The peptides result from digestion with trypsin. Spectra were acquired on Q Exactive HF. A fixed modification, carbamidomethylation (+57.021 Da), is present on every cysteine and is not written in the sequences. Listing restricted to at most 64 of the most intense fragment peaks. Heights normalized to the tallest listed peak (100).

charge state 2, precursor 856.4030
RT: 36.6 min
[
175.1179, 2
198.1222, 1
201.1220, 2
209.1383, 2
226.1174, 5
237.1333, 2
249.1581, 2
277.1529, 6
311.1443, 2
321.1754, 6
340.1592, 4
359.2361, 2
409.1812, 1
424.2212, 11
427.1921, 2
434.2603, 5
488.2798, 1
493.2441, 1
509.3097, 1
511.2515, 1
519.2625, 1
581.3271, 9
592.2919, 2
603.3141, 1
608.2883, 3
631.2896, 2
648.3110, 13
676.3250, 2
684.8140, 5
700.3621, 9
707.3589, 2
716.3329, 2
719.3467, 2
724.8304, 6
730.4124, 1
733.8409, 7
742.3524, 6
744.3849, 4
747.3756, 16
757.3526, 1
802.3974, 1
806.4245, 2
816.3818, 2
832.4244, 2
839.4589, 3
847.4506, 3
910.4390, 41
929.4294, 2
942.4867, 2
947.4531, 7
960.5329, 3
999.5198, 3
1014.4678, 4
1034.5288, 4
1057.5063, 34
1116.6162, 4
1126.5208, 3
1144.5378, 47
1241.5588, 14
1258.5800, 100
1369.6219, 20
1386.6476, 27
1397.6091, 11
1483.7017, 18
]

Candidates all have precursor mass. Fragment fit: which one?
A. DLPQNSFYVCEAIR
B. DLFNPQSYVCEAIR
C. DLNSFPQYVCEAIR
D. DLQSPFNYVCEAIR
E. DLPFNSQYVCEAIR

(A)
Per candidate, the matched b and y ions number 12 for A, 8 for B, 8 for C, 8 for D and 9 for E.

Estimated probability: 99%
Fragment assignments: 175.1179 is y1+, 359.2361 is y3+, 488.2798 is y4+, 648.3110 is y5+, 747.3756 is y6+, 910.4390 is y7+, 1057.5063 is y8+, 1144.5378 is y9+, 1258.5800 is y10+, 1386.6476 is y11+, 1483.7017 is y12+, 742.3524 is y12++, 1126.5208 is y9-H2O+, 1241.5588 is y10-NH3+, 1369.6219 is y11-NH3+, 684.8140 is y11-H2O++, 733.8409 is y12-NH3++, 201.1220 is a2+, 198.1222 is internal PQ-CO, 226.1174 is internal PQ, 340.1592 is internal PQN, 427.1921 is internal PQNS